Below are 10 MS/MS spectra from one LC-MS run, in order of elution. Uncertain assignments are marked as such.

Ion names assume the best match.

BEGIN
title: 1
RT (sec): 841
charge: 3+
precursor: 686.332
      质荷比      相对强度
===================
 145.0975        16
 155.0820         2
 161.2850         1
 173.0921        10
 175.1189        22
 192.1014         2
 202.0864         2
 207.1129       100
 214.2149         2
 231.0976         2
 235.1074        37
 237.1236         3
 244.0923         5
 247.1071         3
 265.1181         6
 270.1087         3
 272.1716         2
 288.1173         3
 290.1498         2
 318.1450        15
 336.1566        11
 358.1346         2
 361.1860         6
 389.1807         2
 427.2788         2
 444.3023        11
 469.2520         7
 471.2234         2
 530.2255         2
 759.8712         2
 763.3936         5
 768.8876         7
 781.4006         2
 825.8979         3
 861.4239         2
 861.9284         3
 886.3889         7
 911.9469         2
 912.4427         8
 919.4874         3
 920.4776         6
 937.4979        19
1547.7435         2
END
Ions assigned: 207.1129: a2; 235.1074: b2; 175.1189: y1; 937.4979: y8; 145.0975: int(TA-CO); 318.1450: b3-H2O; 336.1566: b3; 444.3023: y3; 173.0921: int(TA); 469.2520: y8++; 265.1181: int(YT); 920.4776: y8-NH3; 244.0923: int(DQ); 270.1087: int(DGP); 237.1236: int(YT-CO); 919.4874: y8-H2O; 861.9284: y15++ 13C; 288.1173: int(TAD); 825.8979: y14++; 247.1071: int(YT-H2O); 427.2788: y3-NH3; 861.4239: y15++; 389.1807: b4-H2O; 911.9469: y16++; 759.8712: y13-NH3++; 155.0820: int(GP); 471.2234: int(DQNL); 358.1346: int(DQN)
Leading candidate: AYTADQNLQDGPHSDLRR
P(correct): 0.90

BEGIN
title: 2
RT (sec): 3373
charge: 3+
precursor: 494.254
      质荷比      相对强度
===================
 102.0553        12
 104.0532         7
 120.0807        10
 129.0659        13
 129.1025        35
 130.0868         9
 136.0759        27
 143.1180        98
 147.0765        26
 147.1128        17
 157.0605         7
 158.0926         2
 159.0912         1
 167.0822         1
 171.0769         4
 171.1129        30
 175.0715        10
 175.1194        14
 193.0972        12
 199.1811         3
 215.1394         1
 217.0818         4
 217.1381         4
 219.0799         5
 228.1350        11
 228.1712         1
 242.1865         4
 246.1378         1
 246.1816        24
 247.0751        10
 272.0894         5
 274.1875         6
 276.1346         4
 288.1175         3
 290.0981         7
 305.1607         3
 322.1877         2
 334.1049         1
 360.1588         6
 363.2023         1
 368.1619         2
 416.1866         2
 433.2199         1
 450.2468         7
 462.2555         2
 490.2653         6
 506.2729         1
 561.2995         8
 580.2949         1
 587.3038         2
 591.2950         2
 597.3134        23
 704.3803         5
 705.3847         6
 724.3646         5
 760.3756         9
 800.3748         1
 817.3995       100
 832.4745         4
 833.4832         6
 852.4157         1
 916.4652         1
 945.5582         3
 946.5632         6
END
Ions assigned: 136.0759: imm(Y); 175.1194: y1; 102.0553: imm(E); 561.2995: y5; 274.1875: y2; 490.2653: y4; 724.3646: y6; 217.0818: b2; 288.1175: b3; 158.0926: y1-NH3; 852.4157: y8
Leading candidate: TDAIAGVGAYASEVR at M+1
P(correct): 0.90

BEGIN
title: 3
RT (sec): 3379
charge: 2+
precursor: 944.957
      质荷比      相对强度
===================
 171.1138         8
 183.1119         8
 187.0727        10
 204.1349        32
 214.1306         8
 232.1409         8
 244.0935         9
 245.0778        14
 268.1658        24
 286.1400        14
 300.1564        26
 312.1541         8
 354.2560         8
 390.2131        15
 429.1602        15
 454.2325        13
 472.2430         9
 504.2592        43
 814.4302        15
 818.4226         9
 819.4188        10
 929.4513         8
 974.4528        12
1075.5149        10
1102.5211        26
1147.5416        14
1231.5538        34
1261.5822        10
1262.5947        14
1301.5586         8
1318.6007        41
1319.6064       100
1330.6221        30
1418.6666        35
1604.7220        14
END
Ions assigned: 504.2592: y4; 1318.6007: y12; 204.1349: y2; 300.1564: int(IGE); 268.1658: b3-H2O; 390.2131: y3; 1147.5416: y10; 1262.5947: y11 13C; 286.1400: int(GEV); 454.2325: b5-H2O; 1261.5822: y11; 818.4226: y7; 472.2430: b5; 1301.5586: y12-NH3; 929.4513: y8-H2O
Leading candidate: ATIGEVGNAEQ[+0.9840]SNINWGK
P(correct): 0.50
Other candidates: ATIGEVGN[+0.9840]AEQSNINWGK [0.20]
The peaks do not settle the modification site.

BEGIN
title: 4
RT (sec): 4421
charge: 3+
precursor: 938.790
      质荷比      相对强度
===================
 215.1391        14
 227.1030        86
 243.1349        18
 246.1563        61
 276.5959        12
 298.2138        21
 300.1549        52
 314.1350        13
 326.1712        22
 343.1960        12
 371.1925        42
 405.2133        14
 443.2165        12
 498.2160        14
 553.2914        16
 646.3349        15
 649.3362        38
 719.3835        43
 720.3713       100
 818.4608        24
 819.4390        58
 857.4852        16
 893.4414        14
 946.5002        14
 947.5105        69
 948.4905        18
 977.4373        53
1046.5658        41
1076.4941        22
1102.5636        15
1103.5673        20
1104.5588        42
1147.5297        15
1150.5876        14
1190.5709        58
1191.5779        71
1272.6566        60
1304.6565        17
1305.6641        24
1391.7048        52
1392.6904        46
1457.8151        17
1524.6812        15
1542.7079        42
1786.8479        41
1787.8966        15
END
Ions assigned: 720.3713: y6; 947.5105: y8; 1272.6566: y11; 819.4390: y7; 1542.7079: b15; 1046.5658: y9; 1786.8479: y17; 649.3362: y5; 326.1712: int(PEV); 298.2138: b3; 1524.6812: b15-H2O; 405.2133: y3; 314.1350: int(SPE)
Leading candidate: AIIEEYATHPGDTGSPEVQVAMLTQ[+0.9840]R
P(correct): 0.85

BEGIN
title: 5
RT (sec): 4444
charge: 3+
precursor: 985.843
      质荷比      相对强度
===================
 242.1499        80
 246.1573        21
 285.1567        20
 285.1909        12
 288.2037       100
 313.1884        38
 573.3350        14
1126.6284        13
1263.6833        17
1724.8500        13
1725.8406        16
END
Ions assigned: 288.2037: y2; 242.1499: b3; 313.1884: b4; 1263.6833: y11; 573.3350: y5; 1126.6284: y10; 285.1909: a4
Leading candidate: AVAAASTPVVSAIGHENDHPLLDDVADLR at M+2
P(correct): 0.60

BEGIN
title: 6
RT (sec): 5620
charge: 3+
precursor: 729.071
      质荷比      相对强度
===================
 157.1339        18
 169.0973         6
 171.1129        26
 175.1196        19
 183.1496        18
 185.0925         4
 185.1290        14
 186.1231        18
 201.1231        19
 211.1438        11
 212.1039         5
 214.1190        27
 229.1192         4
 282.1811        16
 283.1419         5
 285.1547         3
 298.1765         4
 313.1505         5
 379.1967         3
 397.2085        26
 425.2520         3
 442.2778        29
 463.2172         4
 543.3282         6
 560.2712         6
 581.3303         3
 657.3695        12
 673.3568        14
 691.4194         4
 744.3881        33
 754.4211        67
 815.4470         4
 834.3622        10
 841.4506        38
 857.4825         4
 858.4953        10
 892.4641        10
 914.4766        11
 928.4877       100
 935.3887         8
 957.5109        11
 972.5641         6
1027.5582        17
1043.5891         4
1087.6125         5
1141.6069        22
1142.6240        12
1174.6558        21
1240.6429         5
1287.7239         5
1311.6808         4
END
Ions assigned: 928.4877: y9; 754.4211: y7; 841.4506: y8; 744.3881: b7; 442.2778: y4; 214.1190: int(NV); 171.1129: int(GL); 397.2085: int(PLAD); 1141.6069: y11; 175.1196: y1; 186.1231: int(NV-CO); 157.1339: a2; 183.1496: int(PL-CO); 1027.5582: y10; 282.1811: b3; 185.1290: b2; 673.3568: int(PLADYL); 657.3695: y6; 211.1438: int(PL); 560.2712: int(PLADY); 543.3282: y5; 169.0973: int(AP); 313.1505: int(PNT); 212.1039: int(PN); 185.0925: int(SP); 857.4825: b8; 463.2172: int(LADY); 425.2520: y4-NH3; 581.3303: b6
Leading candidate: LAPLADYLAINVSSPNTPGLR at M+3
P(correct): 0.99

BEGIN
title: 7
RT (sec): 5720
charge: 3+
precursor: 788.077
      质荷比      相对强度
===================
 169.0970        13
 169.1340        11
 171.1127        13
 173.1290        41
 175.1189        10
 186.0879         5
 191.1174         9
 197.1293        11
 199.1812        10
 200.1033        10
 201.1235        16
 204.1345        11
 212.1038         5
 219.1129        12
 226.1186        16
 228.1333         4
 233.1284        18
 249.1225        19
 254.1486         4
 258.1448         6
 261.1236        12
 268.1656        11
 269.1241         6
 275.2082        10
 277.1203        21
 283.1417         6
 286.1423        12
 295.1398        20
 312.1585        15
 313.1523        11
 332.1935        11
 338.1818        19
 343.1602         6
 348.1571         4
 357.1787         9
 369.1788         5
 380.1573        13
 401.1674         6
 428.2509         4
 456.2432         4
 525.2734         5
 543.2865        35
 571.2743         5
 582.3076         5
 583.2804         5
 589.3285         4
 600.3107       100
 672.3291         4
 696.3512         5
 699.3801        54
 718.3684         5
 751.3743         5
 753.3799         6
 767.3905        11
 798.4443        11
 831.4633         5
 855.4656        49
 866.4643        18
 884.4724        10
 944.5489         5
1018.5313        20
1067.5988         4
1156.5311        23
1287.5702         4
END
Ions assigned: 600.3107: y7; 699.3801: y8; 855.4656: y10; 173.1290: int(TV-CO); 543.2865: y6; 1018.5313: y11; 866.4643: b9-H2O; 226.1186: int(PAG); 201.1235: int(TV); 171.1127: b2; 169.0970: int(PA); 286.1423: b3; 204.1345: y2; 197.1293: int(VP); 332.1935: y4; 169.1340: int(VP-CO); 767.3905: b8-H2O; 798.4443: y9; 268.1656: int(VPA); 313.1523: int(PAGS); 884.4724: b9; 343.1602: b4; 269.1241: int(GPN); 401.1674: int(DGID); 258.1448: a3; 212.1038: int(PN); 571.2743: b6; 583.2804: y7-NH3; 186.0879: int(GAG); 456.2432: b5; 428.2509: a5; 254.1486: int(VGP)
Leading candidate: AVDGIDLTVPAGSFYGVVGPNGAGK at M+1
P(correct): 0.99

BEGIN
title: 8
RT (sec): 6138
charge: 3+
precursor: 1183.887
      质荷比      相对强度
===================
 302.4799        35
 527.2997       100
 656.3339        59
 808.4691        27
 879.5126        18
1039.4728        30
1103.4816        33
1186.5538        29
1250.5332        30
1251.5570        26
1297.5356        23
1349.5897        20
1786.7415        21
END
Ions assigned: 527.2997: y5; 656.3339: y6; 1103.4816: y10; 1039.4728: y10-CH4SO; 1250.5332: y11; 1297.5356: b11; 1786.7415: b16; 1349.5897: y12
Leading candidate: EGNDLIHEMEEAGVFDKTALVFGQM[+15.9949]DEPPGTR at M+1
P(correct): 0.60

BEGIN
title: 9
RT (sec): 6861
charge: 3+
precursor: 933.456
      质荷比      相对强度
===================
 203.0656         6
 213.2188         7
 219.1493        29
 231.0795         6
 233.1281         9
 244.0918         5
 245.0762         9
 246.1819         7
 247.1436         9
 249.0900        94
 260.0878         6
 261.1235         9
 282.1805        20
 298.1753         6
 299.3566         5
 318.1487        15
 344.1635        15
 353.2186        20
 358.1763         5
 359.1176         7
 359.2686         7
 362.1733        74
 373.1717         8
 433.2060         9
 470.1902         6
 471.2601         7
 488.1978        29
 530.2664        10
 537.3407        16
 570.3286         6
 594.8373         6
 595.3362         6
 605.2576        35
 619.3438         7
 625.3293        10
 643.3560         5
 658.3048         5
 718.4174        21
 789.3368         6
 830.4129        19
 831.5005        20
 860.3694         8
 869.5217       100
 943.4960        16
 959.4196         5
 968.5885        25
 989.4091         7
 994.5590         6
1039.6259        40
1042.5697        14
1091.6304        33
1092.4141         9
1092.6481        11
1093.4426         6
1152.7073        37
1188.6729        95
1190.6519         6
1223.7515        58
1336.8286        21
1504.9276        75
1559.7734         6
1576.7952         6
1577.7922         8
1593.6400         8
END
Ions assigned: 1188.6729: y10; 362.1733: b3; 605.2576: b6; 1091.6304: y9; 219.1493: a2; 718.4174: y6; 831.5005: y7; 344.1635: b3-H2O; 433.2060: b4; 247.1436: b2; 373.1717: int(PSTS); 1577.7922: y14 13C; 246.1819: y2; 619.3438: y5; 471.2601: int(PPYI); 359.1176: int(DAGD); 359.2686: y3; 1576.7952: y14; 994.5590: y8; 570.3286: int(PPYIV); 260.0878: int(GSD); 595.3362: y10++ 13C; 594.8373: y10++; 789.3368: b8; 1559.7734: y14-NH3; 244.0918: int(DAG); 959.4196: b10-H2O; 358.1763: int(PPY)
Leading candidate: VFDAGDPSTSEIGSDEPPYIVMELVK at M+3
P(correct): 0.99

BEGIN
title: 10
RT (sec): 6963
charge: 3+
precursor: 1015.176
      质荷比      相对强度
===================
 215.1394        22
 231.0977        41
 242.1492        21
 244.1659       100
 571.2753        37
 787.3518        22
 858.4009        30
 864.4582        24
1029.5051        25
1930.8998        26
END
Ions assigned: 231.0977: b2; 571.2753: y4; 858.4009: y7; 787.3518: y6; 242.1492: int(GAI)
Leading candidate: TEAGETVGAILAEAGASTADVVGLATDHC[+57.0215]VR at M+2
P(correct): 0.60

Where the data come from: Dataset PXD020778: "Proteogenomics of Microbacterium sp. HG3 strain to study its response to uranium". Species: Microbacterium sp. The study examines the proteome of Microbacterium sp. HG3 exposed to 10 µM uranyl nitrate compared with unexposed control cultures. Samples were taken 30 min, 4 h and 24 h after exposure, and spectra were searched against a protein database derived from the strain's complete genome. Proteins were separated by SDS-PAGE, gel bands were excised and digested with trypsin, and peptides were analysed by nanoLC-MS/MS with a 180-min gradient on a Q Exactive HF. The sample: strain: HG3. Protease for the digest: trypsin. Instrument of acquisition: Q Exactive HF.